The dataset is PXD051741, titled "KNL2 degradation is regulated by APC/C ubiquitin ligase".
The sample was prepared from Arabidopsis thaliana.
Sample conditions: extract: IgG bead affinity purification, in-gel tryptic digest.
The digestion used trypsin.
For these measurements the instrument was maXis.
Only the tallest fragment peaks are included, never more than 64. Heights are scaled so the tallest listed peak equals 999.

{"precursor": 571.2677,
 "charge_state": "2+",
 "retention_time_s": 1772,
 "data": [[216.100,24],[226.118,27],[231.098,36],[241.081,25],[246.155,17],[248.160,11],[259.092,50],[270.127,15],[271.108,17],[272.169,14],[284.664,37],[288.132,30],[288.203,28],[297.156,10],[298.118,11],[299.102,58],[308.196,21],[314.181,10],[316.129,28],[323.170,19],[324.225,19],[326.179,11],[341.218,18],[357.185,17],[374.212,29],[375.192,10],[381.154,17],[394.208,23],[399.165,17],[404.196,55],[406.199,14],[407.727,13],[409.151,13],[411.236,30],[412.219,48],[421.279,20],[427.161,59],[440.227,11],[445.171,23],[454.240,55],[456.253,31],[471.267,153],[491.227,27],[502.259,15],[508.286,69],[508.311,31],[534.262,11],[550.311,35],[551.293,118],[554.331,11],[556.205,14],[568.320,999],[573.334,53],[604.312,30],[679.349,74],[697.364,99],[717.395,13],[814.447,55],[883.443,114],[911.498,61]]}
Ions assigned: y2 +AR 246.155; y3 +Q 374.212; y4 +P 471.267; y5 +P 568.320; y5 2+ 284.664; y6 +E 697.364; y7 +W 883.443; b2 +EE 259.092; b3 +W 445.171; y3-NH3 357.185; y4-NH3 454.240; y5-NH3 551.293; y6-H2O 679.349; b2-H2O 241.081; b3-H2O 427.161; b4-H2O 556.205; a2 231.098; internal PQ 226.118; internal EW-CO 288.132; internal PQA 297.156; internal EW-H2O 298.118; internal EW 316.129; internal PPQ 323.170; internal PPQA 394.208
Best match: EEWEPPQAR
Est. probability: 0.99
Monoisotopic mass: 1140.5200 Da | Bond coverage: 6 of 8 | Observed mass: 1140.521 Da